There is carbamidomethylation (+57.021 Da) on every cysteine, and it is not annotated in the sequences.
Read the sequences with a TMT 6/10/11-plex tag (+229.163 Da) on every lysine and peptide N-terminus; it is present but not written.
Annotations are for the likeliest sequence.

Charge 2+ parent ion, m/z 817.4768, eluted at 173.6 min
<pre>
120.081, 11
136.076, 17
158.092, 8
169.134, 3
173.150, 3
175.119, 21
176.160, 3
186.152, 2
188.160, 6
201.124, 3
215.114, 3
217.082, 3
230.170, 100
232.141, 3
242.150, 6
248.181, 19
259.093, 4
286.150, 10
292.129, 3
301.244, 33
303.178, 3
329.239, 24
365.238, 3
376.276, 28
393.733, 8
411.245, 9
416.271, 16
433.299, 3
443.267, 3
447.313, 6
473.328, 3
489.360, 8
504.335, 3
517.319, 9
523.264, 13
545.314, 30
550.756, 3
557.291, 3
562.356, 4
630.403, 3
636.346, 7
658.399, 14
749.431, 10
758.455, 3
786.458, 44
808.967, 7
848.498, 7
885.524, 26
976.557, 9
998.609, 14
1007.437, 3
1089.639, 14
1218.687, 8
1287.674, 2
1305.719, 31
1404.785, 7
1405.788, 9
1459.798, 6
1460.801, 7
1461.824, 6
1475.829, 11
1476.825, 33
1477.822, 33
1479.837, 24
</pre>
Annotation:
175.12 → y1+
232.14 → y2+
303.18 → y3+
523.26 → y5+
636.35 → y6+
749.43 → y7+
848.50 → y8+
976.56 → y9+
1089.64 → y10+
1218.69 → y11+
1305.72 → y12+
329.24 → b1+
416.27 → b2+
545.31 → b3+
658.40 → b4+
786.46 → b5+
885.52 → b6+
998.61 → b7+
158.09 → y1-NH3+
215.11 → y2-NH3+
286.15 → y3-NH3+
301.24 → a1+
517.32 → a3+
630.40 → a4+
808.97 → precursor-NH3++
217.08 → int(SE)
242.15 → int(LQ)
292.13 → int(GYA)
136.08 → imm. Y
230.17 → whole tag
Best hit: VSELQVLLGYAGR, 99%
PTMs: only the fixed ones
Explained intensity: 64%
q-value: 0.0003
Protein match: E3 SUMO-protein ligase PIAS1 (PIAS1, O75925)
Precursor neutral mass: 1632.939 Da

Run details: Biological source: Homo sapiens. Sample conditions: material: lung tissue; clinical group: never-smoker lung adenocarcinoma without EGFR or ALK alteration; extract: tryptic peptides, high-pH reversed-phase fraction, global proteome; fraction: 22. Cleaved with trypsin. Note that the data were acquired on Q Exactive with HCD fragmentation.